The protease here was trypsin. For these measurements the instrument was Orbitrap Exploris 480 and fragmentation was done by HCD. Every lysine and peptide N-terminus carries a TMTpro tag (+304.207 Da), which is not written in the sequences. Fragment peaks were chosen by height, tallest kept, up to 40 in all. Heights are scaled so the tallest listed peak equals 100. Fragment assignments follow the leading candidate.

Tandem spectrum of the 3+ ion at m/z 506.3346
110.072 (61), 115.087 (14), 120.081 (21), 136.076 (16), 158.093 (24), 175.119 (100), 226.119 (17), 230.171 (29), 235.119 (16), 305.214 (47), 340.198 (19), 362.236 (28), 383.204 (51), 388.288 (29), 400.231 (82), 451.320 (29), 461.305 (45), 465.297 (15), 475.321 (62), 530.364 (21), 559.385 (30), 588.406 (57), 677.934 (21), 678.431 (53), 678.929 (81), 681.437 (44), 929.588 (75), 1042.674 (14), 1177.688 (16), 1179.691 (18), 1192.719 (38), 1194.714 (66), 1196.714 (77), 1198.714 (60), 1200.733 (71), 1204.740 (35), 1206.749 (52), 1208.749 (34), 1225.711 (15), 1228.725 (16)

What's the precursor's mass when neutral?
1515.982 Da, i.e. (m/z − 1.00728) × 3.

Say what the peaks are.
[(175.12, "y1"), (400.23, "y4"), (929.59, "y6"), (465.30, "y6 2+"), (1042.67, "y7"), (362.24, "b1"), (475.32, "b2"), (588.41, "b3"), (559.39, "b5 2+"), (158.09, "y1-NH3"), (383.20, "y4-NH3"), (226.12, "int PGA"), (305.21, "whole tag")]

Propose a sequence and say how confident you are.
GLLPKPGAR
Estimated confidence: 99%

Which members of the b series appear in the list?
b1, b2, b3 and b5.

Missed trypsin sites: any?
No.

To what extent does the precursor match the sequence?
Expected m/z 506.3322; deviation +4.8 ppm.